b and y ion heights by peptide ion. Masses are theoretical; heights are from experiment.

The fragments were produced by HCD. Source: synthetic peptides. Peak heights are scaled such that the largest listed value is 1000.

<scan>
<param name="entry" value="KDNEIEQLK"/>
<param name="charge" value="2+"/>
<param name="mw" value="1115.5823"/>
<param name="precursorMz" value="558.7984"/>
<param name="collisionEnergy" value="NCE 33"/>
<x>988.495 147.113 873.468 857.400 517.298 729.341 260.197 630.382 600.299 244.129 388.255 970.484 487.215 759.425 358.172 365.174</x>
<y>1000 688 442 416 364 351 325 312 234 221 208 195 156 143 52 39</y>
<annotation>"y8" "y1" "y7" "b7" "y4" "b6" "y2" "y5" "b5" "b2" "y3" "b8" "b4" "y6" "b3" "b6(2+)"</annotation>
</scan>

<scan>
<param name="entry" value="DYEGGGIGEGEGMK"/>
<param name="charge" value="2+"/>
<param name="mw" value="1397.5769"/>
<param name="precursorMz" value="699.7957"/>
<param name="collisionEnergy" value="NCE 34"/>
<x>707.303 991.451 279.098 521.239 335.175 147.113 934.430 1120.494 650.281 820.387 877.408 408.140 464.217 278.153 579.205</x>
<y>1000 610 540 480 380 300 220 200 150 130 130 90 90 80 70</y>
<annotation>"y7" "y11" "b2" "y5" "y3" "y1" "y10" "y12" "y6" "y8" "y9" "b3" "y4" "y2" "b6"</annotation>
</scan>

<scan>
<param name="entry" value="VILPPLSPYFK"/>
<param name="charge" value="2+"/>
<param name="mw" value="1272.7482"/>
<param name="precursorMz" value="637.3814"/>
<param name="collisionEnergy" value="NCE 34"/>
<x>474.763 948.519 213.160 851.466 554.297 426.237 641.329 1061.603 754.413 294.181 147.113 326.244 423.297 457.245</x>
<y>1000 890 780 530 250 240 140 120 70 60 50 50 10 10</y>
<annotation>"y8(2+)" "y8" "b2" "y7" "y4" "y7(2+)" "y5" "y9" "y6" "y2" "y1" "b3" "b4" "y3"</annotation>
</scan>

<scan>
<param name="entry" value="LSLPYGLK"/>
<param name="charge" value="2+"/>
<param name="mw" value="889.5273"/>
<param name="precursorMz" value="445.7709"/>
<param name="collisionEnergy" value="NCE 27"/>
<x>577.334 777.451 690.419 201.123 345.713 289.171 317.218 480.282 147.113 260.197 314.207 631.345</x>
<y>1000 450 380 270 140 100 100 70 50 30 10 10</y>
<annotation>"y5" "y7" "y6" "b2" "y6(2+)" "y5(2+)" "y3" "y4" "y1" "y2" "b3" "b6"</annotation>
</scan>

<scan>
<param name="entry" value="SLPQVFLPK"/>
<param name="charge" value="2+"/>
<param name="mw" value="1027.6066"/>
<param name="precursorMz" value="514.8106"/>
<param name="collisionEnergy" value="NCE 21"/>
<x>414.753 828.498 201.123 244.166 603.386</x>
<y>1000 230 90 20 10</y>
<annotation>"y7(2+)" "y7" "b2" "y2" "y5"</annotation>
</scan>

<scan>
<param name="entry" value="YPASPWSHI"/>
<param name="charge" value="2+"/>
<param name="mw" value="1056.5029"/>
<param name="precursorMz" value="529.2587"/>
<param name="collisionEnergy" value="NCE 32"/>
<x>639.325 447.727 797.394 726.357 269.161 894.447 356.193 261.123 132.102 332.160 419.193 320.166 542.272 363.682</x>
<y>1000 960 800 740 530 420 360 350 340 140 130 120 100 50</y>
<annotation>"y5" "y8(2+)" "y7" "y6" "y2" "y8" "y3" "b2" "y1" "b3" "b4" "y5(2+)" "y4" "y6(2+)"</annotation>
</scan>

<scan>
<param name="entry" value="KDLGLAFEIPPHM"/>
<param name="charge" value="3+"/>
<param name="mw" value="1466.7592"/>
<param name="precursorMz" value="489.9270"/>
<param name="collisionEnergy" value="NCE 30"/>
<x>481.223 598.356 874.467 287.117 241.115 594.307 745.424 384.170 527.319 150.058 723.349 244.129 297.657 414.235 870.418 357.213 435.713 437.737 987.551 299.682 373.216</x>
<y>1000 330 290 170 160 140 140 130 130 80 40 30 30 30 30 20 20 20 20 10 10</y>
<annotation>"y4" "b6" "b8" "y2" "y4(2+)" "y5" "b7" "y3" "b5" "y1" "y6" "b2" "y5(2+)" "b4" "y7" "b3" "y7(2+)" "b8(2+)" "b9" "b6(2+)" "b7(2+)"</annotation>
</scan>

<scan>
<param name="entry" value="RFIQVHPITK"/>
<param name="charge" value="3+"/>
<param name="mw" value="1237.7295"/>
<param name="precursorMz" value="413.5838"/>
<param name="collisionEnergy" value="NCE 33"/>
<x>644.388 147.113 545.319 781.447 248.160 458.297 391.227 417.261 304.177 361.245 229.652 439.753 273.163 595.356 496.295 298.182 546.819</x>
<y>1000 920 870 680 650 590 550 460 210 170 130 120 110 80 70 60 50</y>
<annotation>"b5" "y1" "b4" "b6" "y2" "y4" "b6(2+)" "b3" "b2" "y3" "y4(2+)" "b7(2+)" "b4(2+)" "y5" "b8(2+)" "y5(2+)" "b9(2+)"</annotation>
</scan>

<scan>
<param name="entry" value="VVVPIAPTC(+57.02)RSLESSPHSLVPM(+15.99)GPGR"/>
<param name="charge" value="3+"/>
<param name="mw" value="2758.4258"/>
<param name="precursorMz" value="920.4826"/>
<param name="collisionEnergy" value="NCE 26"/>
<x>1231.618 199.144 1091.031 630.303 298.213 929.487 1065.572 1126.549 582.303 729.371 1281.152 395.265 842.455 911.965 1066.546 1163.599 1183.091 1596.841 175.119 533.777 579.386 669.335 915.980 959.496 1016.038 1422.777 386.215 533.250 1187.616 1337.663</x>
<y>1000 717 269 224 134 119 104 104 90 75 60 45 45 45 45 45 45 45 30 30 30 30 30 30 30 30 15 15 15 15</y>
<annotation>"y23(2+)" "b2" "y20(2+)" "y6" "b3" "y9" "b20(2+)" "y21(2+)" "y11(2+)" "y7" "y24(2+)" "b4" "y8" "y17(2+)" "y10" "y11" "y22(2+)" "b15" "y1" "y10(2+)" "b6" "y13(2+)" "b17(2+)" "b18(2+)" "b19(2+)" "b13" "y4" "y5" "b22(2+)" "y13"</annotation>
</scan>

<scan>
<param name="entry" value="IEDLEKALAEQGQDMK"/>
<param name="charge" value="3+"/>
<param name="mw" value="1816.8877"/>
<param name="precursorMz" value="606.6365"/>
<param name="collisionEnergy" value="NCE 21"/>
<x>788.388 852.909 243.134 578.260 730.874 674.332 706.319 278.153 358.161 835.361 912.504 556.795 620.825 906.399 983.541 418.184 453.703 770.878 353.663 471.245 799.420 1112.583 147.113 393.180 492.274</x>
<y>1000 350 330 120 120 100 70 60 60 60 60 50 50 50 50 40 30 30 20 20 20 20 10 10 10</y>
<annotation>"y14(2+)" "y15(2+)" "b2" "y5" "y13(2+)" "y12(2+)" "y6" "y2" "b3" "y7" "b8" "b10(2+)" "b11(2+)" "y8" "b9" "y7(2+)" "y8(2+)" "b14(2+)" "y6(2+)" "b4" "b7" "b10" "y1" "y3" "b9(2+)"</annotation>
</scan>

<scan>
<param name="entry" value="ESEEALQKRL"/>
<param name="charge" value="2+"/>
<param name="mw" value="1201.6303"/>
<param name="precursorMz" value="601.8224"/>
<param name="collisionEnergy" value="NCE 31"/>
<x>728.478 544.357 657.441 857.520 537.301 536.275 416.298 986.563 493.785 364.742 429.264 346.124 288.203 217.082</x>
<y>1000 906 717 660 585 566 358 340 321 283 208 189 170 132</y>
<annotation>"y6" "y4" "y5" "y7" "y9(2+)" "b9(2+)" "y3" "y8" "y8(2+)" "y6(2+)" "y7(2+)" "b3" "y2" "b2"</annotation>
</scan>

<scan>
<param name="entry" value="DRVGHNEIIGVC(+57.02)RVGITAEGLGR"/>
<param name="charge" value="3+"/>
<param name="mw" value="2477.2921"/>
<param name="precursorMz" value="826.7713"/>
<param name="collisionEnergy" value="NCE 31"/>
<x>402.246 1039.034 175.119 972.547 1054.555 272.135 404.688 461.230 546.283 703.373 808.370 835.972 873.479 957.515 1067.545 1104.089 1152.598 753.883 900.493</x>
<y>1000 1000 750 750 750 500 500 500 500 500 500 500 500 500 500 500 500 250 250</y>
<annotation>"y4" "b19(2+)" "y1" "y10" "y20(2+)" "b2" "b7(2+)" "b8(2+)" "b10(2+)" "y7" "b7" "y16(2+)" "y9" "y18(2+)" "b20(2+)" "y21(2+)" "b22(2+)" "b13(2+)" "y17(2+)"</annotation>
</scan>

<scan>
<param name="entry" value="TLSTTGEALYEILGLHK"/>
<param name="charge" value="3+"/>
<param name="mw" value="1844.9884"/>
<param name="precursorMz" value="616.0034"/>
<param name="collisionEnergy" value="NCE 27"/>
<x>816.436 215.139 972.551 454.277 722.396 809.488 567.361 671.872 772.920 1085.635 680.445 1156.672 284.172 302.171 1342.737 147.113 486.779 397.256 578.840 543.321 643.361 761.368 872.978 874.452 1285.715 1443.784</x>
<y>1000 570 300 240 240 200 170 150 140 140 120 120 110 60 50 40 40 30 30 20 20 20 20 20 20 20</y>
<annotation>"y15(2+)" "b2" "y8" "y4" "y13(2+)" "y7" "y5" "y12(2+)" "y14(2+)" "y9" "y6" "y10" "y2" "b3" "y12" "y1" "y8(2+)" "y3" "y10(2+)" "y9(2+)" "y11(2+)" "b8" "y16(2+)" "b9" "y11" "y13"</annotation>
</scan>

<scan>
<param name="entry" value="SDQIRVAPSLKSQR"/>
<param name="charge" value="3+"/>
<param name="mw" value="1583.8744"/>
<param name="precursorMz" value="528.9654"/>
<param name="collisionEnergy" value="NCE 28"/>
<x>390.210 518.305 408.240 770.416 691.915 815.473 259.656 385.711 627.886 718.421 954.500 1067.584 316.198 571.344 600.310 631.389 699.378</x>
<y>1000 1000 833 667 500 500 333 333 333 333 333 333 167 167 167 167 167</y>
<annotation>"y3" "y4" "y7(2+)" "b7" "y12(2+)" "y7" "y4(2+)" "b7(2+)" "y11(2+)" "y6" "b9" "b10" "y5(2+)" "y10(2+)" "b5" "y5" "b6"</annotation>
</scan>